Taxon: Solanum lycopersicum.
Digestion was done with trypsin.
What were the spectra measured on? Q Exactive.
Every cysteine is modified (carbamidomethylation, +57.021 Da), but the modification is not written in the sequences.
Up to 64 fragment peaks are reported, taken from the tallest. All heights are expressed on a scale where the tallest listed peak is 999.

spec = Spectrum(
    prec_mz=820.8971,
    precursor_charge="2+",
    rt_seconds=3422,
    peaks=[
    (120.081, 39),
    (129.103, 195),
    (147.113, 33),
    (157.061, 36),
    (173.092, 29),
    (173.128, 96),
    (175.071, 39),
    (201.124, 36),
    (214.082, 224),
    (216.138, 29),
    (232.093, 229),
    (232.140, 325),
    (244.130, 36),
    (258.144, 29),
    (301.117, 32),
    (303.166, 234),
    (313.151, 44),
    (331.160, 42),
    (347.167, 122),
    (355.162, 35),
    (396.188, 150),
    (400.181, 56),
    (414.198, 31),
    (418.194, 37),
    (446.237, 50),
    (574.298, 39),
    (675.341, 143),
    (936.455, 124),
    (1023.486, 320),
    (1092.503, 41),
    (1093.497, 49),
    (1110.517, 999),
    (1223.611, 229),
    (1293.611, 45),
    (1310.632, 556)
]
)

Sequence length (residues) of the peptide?
Its length is 16 residues.

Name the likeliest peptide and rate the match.
SSGVSISSNFTQVDGR, probability 0.99

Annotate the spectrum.
232.140 -> y2, 347.167 -> y3, 446.237 -> y4, 574.298 -> y5, 675.341 -> y6, 936.455 -> y8, 1023.486 -> y9, 1110.517 -> y10, 1223.611 -> y11, 1310.632 -> y12, 175.071 -> b2, 232.093 -> b3, 331.160 -> b4, 418.194 -> b5, 1092.503 -> y10-H2O, 1093.497 -> y10-NH3, 1293.611 -> y12-NH3, 157.061 -> b2-H2O, 214.082 -> b3-H2O, 313.151 -> b4-H2O, 400.181 -> b5-H2O, 303.166 -> a4, 173.128 -> internal SI-CO, 201.124 -> internal SI, 244.130 -> internal SGV, 120.081 -> immonium F

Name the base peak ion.
The peak at m/z 1110.517 is assigned to y10, which represents the last 10 residues (SSNFTQVDGR), charge 1+.

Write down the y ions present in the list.
y2, y3, y4, y5, y6, y8, y9, y10, y11 and y12.

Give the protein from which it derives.
Uncharacterized protein (A0A3Q7H2S1), residues 445 to 460; it is shared, with other genes numbering 1.